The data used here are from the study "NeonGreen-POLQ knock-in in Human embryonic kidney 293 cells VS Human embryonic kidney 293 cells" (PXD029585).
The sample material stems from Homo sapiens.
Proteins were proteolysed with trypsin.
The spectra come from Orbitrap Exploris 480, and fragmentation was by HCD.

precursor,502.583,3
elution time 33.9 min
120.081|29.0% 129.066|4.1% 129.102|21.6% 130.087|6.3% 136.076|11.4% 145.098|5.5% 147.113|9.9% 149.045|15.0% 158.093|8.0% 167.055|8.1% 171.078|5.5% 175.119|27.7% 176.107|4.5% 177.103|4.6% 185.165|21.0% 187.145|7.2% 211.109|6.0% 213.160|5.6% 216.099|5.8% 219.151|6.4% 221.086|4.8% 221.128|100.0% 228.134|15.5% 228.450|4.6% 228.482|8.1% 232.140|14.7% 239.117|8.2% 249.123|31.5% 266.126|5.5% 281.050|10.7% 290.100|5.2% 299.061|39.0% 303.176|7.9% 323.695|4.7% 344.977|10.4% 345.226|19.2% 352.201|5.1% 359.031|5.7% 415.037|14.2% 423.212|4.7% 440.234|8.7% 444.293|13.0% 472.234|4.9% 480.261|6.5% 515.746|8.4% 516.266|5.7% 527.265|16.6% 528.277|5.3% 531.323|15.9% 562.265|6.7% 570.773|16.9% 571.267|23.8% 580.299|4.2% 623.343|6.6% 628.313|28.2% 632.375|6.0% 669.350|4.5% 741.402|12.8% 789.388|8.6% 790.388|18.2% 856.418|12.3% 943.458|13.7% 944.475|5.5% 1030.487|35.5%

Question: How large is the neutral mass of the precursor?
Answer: Take the m/z, subtract 1.00728, multiply what remains by 3, and you get 1504.727 Da.

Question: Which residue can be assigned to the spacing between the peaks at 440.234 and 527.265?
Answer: Between the peaks lies a gap of 87.031, matching serine (S), for which the residue mass is 87.032.

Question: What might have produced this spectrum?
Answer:
1. TFVQSSDLTSHQR | confident, 99%

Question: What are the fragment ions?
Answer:
y1: 175.119
y2: 303.176
y3: 440.234
y4: 527.265
y5: 628.313
y6: 741.402
y7: 856.418
y8: 943.458
y8++: 472.234
y9: 1030.487
y9++: 515.746
b2: 249.123
y1-NH3: 158.093
y3-NH3: 423.212
y10-H2O++: 570.773
y10-NH3++: 571.267
a2: 221.128
int(QS): 216.099
int(VQ): 228.134
int(HQ): 266.126
int(SSD): 290.100
immonium F: 120.081

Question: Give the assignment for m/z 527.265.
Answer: The peak at m/z 527.265 is assigned to y4, which represents the last 4 residues (SHQR), charge 1+.

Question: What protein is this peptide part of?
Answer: Zinc finger protein 322 (ZNF322, Q6U7Q0), residues 79 to 91.